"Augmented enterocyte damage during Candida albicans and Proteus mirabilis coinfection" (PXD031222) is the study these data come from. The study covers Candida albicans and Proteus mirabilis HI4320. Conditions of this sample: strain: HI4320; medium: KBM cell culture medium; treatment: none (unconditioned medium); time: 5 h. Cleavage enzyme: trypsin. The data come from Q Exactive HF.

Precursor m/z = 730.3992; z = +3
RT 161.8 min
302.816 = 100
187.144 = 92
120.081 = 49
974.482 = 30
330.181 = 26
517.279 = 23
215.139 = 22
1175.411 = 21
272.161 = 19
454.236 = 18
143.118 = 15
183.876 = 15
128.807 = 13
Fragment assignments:
- 974.482: y9
- 215.139: b2 +TL
- 272.161: b3 +G
- 454.236: b5-18
- 187.144: a2
- 120.081: F immonium
Suggested sequence: TLGAEIVFVTALGNNTAEQLK - 60%; alternatively anything else - 40%